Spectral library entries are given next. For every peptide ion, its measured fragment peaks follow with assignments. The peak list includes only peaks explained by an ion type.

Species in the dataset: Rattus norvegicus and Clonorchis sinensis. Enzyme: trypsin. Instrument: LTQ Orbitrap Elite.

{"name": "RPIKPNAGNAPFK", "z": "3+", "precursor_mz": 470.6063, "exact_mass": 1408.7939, "mass": [112.087,120.081,129.066,129.102,130.086,141.102,147.113,158.093,169.097,172.072,175.119,183.149,184.108,186.087,211.144,212.103,217.134,237.135,243.109,245.129,254.162,276.170,283.140,294.181,296.701,314.146,339.250,340.162,345.208,349.235,367.246,373.225,380.235,380.729,389.241,391.234,408.746,409.240,417.751,454.204,462.269,466.260,474.774,477.331,478.315,495.341,501.779,510.292,525.243,633.338,689.411,704.375,706.444,818.417,834.489], "abundance": [109,138,38,999,671,84,529,62,72,77,36,112,54,55,53,239,338,150,165,148,171,45,124,242,46,40,195,54,99,76,416,34,31,47,40,399,50,80,85,42,80,165,178,35,104,278,76,80,49,55,47,50,33,35,33], "assignment": ["immonium R-17","immonium F","int(AG)","y1-18","y1-17","int(AP-28)","y1","int(NA-28)","int(AP)","int(GN)","b3-18^2+","int(PI-28)","int(PN-28)","int(NA)","int(PI)","int(PN)","int(PF-28)","b2-17","int(NAG)","int(PF)","b2","y2-18","int(PNA)","y2","b5^2+","int(AGNA)","a3","int(PNAG)","b6-17^2+","b3-18","b3","y3-18","b7-18^2+","b7-17^2+","b7^2+","y3","b8-18^2+","b8-17^2+","b8^2+","int(PNAGN)","y4","b9-17^2+","b9^2+","b4-18","b4-17","b4","b10-17^2+","b10^2+","int(PNAGNA)","y6","b6-17","y7","b6","y8","b8"]}
Assignment confidence: almost certain, 99%

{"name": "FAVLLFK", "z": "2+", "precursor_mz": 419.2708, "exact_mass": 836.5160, "mass": [120.081,129.103,130.087,143.119,147.114,171.114,185.166,191.119,199.182,213.161,219.114,227.176,233.167,261.161,276.173,284.198,294.183,318.182,326.247,407.268,520.353,619.416,690.458], "abundance": [999,110,54,54,145,83,62,157,27,96,87,37,40,23,26,89,192,17,20,48,29,12,12], "assignment": ["immonium F","y1-18","y1-17","int(AV-28)","y1","int(AV)","int(VL-28)","a2","int(LL-28)","int(VL)","b2","int(LL)","int(LF-28)","int(LF)","y2-18","int(AVL)","y2","b3","int(VLL)","y3","y4","y5","y6"]}
Assignment confidence: almost certain, 99%

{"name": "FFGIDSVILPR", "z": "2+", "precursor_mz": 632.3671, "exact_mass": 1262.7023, "mass": [112.088,120.081,158.093,169.099,175.120,177.103,185.166,187.109,201.124,203.067,205.098,213.161,227.176,229.120,255.147,267.151,272.173,284.126,286.141,295.146,302.137,352.168,368.230,373.173,385.257,415.221,498.343,597.412,684.445,799.472,912.561,969.580,1116.657], "abundance": [23,999,28,10,143,12,20,22,16,11,23,13,10,16,146,253,103,49,22,108,52,82,38,20,47,32,54,33,157,151,21,159,20], "assignment": ["immonium R-17","immonium F","y1-17","int(SV-18)","y1","int(FG-28)","int(VI-28)","int(SV)","int(ID-28)","int(DS)","int(FG)","int(VI)","int(IL)","int(ID)","y2-17","a2","y2","int(DSV-18)","int(GID)","b2","int(DSV)","b3","y3-17","int(GIDS)","y3","int(IDSV)","y4","y5","y6","y7","y8","y9","y10"]}
Assignment confidence: almost certain, 99%